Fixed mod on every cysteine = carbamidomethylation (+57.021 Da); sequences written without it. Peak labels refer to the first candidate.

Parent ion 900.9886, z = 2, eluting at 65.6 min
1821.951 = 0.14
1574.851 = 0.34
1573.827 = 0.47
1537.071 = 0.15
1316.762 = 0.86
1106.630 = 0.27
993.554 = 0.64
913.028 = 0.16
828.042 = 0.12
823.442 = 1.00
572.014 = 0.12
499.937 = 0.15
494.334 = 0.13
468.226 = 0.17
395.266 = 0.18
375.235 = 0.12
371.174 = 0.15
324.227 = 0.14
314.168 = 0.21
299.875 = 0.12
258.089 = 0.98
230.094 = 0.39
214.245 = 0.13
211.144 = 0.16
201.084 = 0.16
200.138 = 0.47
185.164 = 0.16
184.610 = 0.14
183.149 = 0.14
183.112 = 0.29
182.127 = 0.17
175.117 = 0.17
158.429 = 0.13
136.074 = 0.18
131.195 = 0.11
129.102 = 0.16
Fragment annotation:
175.12 → y1
375.24 → y3
823.44 → y7
993.55 → y9
1106.63 → y10
1316.76 → y12
1573.83 → y14
200.14 → a2
183.15 → internal PL-CO
211.14 → internal PL
230.09 → internal PC-CO
258.09 → internal PC
324.23 → internal PLL
371.17 → internal CPL
395.27 → internal PLLA
468.23 → internal PCPL
494.33 → internal PLLAV
Match: QVPCPLLAVPVHDSLR
ID confidence: 90%
PTMs: only the fixed ones
Formula: C80H133N23O22S
Monoisotopic mass: 1799.9716 Da
Error: -5.0 ppm
Matched intensity: 67%
Bonds covered: 7 of 15
Source protein: Putative Universal stress protein (NITMOv2_2991, A0A0K2GEL7)
Protein positions: 273-288
Taxon: Nitrospira moscoviensis
Order not fixed by the main ion series: Q1-V2, P3-C4, P5-L6, A8-V9, P10-D13, S14-L15

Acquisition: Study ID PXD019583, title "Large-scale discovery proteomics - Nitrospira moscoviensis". Material from Nitrospira moscoviensis was analysed. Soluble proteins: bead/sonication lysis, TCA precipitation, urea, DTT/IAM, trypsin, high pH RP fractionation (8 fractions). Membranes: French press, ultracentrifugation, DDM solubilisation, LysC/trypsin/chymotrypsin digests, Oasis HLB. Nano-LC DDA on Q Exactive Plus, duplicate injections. The sample: run type: fraction series; strain: M-1; genome: NZ_CP011801.1; material: cells; medium: NOB mineral salts medium with nitrite; setting: membrane bioreactor, steady state; extract: soluble protein fraction, high pH reversed-phase fractionated; fraction: high pH fraction 6. Protease used: trypsin.